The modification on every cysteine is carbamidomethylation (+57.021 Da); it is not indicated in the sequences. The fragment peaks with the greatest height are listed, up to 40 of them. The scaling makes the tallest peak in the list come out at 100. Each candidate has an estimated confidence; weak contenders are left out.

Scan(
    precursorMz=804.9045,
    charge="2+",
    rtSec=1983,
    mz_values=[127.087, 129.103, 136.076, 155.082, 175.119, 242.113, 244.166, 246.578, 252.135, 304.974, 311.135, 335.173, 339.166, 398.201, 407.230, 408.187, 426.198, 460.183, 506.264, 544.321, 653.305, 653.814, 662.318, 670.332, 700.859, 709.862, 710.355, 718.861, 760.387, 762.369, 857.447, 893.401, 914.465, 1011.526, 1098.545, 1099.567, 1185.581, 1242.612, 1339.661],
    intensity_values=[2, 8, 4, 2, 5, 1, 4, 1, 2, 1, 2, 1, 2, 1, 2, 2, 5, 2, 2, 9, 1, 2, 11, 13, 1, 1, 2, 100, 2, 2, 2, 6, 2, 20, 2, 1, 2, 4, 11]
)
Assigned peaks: 544.321 (y4) | 760.387 (y6) | 857.447 (y7) | 914.465 (y8) | 1011.526 (y9) | 506.264 (y9 2+) | 1098.545 (y10) | 1185.581 (y11) | 1242.612 (y12) | 1339.661 (y13) | 670.332 (y13 2+) | 718.861 (y14 2+) | 709.862 (y14-H2O 2+) | 710.355 (y14-NH3 2+) | 155.082 (b2-H2O) | 252.135 (b3-H2O) | 242.113 (internal-PGS) | 339.166 (internal-PPGS) | 426.198 (internal-PPGSS)
Putative peptide: ATPPGSSPGPTDQQRI, 99%
Mass error: +2.5 ppm
Backbone bonds with an ion: 10 of 15
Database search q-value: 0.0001
Protein: MARVEL domain-containing protein (DPMN_004830, A0A9D4MP70)
Residues: 234-249
Taxon: Dreissena polymorpha
Measured neutral mass: 1607.794 Da

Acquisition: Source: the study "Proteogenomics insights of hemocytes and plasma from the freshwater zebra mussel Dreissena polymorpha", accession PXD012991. Organism of origin: Dreissena polymorpha. enzyme=trypsin. Tandem mass spectra were obtained on Q Exactive.